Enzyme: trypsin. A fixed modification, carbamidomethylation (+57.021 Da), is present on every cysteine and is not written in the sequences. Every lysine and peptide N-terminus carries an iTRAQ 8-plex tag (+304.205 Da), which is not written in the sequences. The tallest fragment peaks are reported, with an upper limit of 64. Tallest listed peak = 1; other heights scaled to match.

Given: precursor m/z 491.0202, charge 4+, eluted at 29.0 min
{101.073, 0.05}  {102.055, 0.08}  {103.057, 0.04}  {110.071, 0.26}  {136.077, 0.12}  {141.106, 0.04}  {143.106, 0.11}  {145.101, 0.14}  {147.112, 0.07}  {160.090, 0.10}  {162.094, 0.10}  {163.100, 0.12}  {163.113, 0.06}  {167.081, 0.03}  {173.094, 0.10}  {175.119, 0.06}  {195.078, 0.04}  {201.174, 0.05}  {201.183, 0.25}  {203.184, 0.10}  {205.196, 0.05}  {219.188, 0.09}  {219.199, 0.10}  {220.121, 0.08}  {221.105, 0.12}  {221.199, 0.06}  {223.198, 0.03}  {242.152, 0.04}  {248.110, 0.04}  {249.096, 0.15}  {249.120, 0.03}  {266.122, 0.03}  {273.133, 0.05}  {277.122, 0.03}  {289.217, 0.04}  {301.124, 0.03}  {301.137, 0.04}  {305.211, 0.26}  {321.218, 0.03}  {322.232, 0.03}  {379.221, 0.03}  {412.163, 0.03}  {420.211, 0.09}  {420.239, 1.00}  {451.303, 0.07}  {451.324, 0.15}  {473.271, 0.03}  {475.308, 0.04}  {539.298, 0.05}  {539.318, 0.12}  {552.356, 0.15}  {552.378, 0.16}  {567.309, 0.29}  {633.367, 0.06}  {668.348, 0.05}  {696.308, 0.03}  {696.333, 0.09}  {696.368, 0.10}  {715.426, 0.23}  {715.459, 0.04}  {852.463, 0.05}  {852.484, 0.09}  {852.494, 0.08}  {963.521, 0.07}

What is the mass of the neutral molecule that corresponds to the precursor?
Neutral mass: 1960.052 Da; formula: (m/z − 1.00728) × 4.

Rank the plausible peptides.
1) DFETAIQHYTK (confidence 99%)

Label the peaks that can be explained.
mz,ion
420.239,b1+
567.309,b2+
305.211,intact tag
110.071,immonium H
715.426,y3+
451.324,y1+
552.356,y2+
136.077,immonium Y
539.318,a2+
173.094,internal TA
852.484,y4+
102.055,immonium E
963.521,b6-H2O+
633.367,y8++
668.348,a3+
266.122,internal QH

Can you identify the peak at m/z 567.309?
The m/z 567.309 peak is b2+, meaning the first 2 residues (DF), charge 1+.